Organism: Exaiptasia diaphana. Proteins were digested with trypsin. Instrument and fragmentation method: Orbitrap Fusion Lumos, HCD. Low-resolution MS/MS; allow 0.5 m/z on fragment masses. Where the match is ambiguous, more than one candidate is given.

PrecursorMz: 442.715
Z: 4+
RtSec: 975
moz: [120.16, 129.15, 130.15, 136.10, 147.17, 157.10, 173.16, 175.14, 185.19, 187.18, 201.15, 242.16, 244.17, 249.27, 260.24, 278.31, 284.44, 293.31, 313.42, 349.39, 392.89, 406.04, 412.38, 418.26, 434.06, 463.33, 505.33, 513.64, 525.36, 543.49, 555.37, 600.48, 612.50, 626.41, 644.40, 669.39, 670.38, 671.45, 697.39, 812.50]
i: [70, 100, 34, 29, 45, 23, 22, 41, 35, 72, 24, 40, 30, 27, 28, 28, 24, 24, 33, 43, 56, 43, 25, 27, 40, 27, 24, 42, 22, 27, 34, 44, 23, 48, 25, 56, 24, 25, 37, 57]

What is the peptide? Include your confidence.
KHEAFETDLAAHQDR
How sure: 0.99

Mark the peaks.
120.16 immonium F | 157.10 y1-H2O | 175.14 y1 | 249.27 b2-NH3 | 278.31 y4²⁺ | 349.39 y6²⁺ | 406.04 y7²⁺ | 418.26 y3 | 463.33 y8²⁺ | 513.64 y9²⁺ | 555.37 y4 | 626.41 y5 | 697.39 y6

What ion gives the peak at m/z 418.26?
m/z 418.26, ion y3, the last 3 residues (QDR), charge 1+.

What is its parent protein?
Uncharacterized protein (A0A913WUE9), residues 432 to 446.

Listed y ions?
y1, y3, y4, y5, y6, y7, y8 and y9.

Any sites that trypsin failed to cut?
1, located after K1.